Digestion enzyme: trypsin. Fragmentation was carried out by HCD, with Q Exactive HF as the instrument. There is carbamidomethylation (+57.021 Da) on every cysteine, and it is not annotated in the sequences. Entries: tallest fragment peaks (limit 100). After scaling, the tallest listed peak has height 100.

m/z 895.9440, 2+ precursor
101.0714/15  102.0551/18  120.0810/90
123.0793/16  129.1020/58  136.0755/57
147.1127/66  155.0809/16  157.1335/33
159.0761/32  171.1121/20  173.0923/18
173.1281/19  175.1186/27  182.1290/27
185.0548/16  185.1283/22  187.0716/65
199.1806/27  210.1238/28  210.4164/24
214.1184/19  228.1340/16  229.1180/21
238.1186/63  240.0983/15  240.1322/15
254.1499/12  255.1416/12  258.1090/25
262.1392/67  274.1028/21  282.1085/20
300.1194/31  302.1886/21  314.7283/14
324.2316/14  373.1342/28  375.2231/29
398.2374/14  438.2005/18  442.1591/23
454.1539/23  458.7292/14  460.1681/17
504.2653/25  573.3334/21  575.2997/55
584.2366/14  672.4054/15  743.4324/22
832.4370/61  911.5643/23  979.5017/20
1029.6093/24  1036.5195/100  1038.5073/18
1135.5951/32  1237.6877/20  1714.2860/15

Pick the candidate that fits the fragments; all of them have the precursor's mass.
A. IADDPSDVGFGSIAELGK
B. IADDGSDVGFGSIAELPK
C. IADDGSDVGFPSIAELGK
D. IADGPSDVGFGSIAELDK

D (IADGPSDVGFGSIAELDK). Matched b and y ions by option: 2 for A, 2 for B, 2 for C and 10 for D.

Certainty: almost certain, 99%
Interpreted peaks:
- y10, 1036.5195
- Imm-F, 120.0810
- y2, 262.1392
- y1, 147.1127
- y8, 832.4370
- y1-H2O, 129.1020
- y5, 575.2997
- a2, 157.1335
- y11, 1135.5951
- internal PSD, 300.1194
- y3, 375.2231
- y4, 504.2653
- b2, 185.1283
- internal PSD-H2O, 282.1085
- y9, 979.5017
- Imm-E, 102.0551